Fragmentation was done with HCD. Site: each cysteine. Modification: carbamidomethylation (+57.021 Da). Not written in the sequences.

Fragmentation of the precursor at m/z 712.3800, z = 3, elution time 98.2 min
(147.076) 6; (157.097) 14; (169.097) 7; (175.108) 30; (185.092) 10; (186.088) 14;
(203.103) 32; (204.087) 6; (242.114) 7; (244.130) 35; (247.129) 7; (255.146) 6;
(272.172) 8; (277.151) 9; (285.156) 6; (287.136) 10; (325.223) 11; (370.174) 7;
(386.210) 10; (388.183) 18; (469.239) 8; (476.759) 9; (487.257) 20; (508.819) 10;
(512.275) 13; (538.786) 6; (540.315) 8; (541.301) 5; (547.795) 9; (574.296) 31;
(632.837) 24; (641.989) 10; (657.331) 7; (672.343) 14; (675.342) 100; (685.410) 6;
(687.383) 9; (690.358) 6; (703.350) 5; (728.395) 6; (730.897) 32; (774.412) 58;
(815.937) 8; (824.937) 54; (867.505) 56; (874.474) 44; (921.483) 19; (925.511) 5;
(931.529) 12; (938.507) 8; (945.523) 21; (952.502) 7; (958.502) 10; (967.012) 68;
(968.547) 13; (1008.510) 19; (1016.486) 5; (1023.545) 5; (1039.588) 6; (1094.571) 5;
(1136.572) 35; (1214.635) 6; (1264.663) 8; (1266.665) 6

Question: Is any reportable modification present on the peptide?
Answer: No modifications to list.

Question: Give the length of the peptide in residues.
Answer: Residues: 21.

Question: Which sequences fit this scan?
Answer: TTGQVTSPVKGASFVTSTNPR
Confidence: 99%

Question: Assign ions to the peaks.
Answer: 272.172 (y2), 386.210 (y3), 574.296 (y5), 774.412 (y7), 921.483 (y8), 1008.510 (y9), 1136.572 (y11), 1264.663 (y12), 632.837 (y12(2+)), 874.474 (y17(2+)), 938.507 (y18(2+)), 967.012 (y19(2+)), 203.103 (b2), 388.183 (b4), 487.257 (b5), 1214.635 (b13), 730.897 (b15(2+)), 824.937 (b17(2+)), 255.146 (y2-17), 958.502 (y19-17(2+)), 185.092 (b2-18), 242.114 (b3-18), 370.174 (b4-18), 469.239 (b5-18), 815.937 (b17-18(2+)), 175.108 (a2), 186.088 (int GQ), 285.156 (int GQV), 287.136 (int TGQ), 325.223 (int PVK), 540.315 (int PVKGAS)

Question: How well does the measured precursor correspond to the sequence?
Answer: m/z (calc) = 712.3746; error = +7.6 ppm.

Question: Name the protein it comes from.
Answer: DNA ligase 3 (LIG3, P49916), residues 204 to 224.

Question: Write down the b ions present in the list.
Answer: b2, b4, b5, b13, b15 and b17.

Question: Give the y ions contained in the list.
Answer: y2, y3, y5, y7, y8, y9, y11, y12, y17, y18 and y19.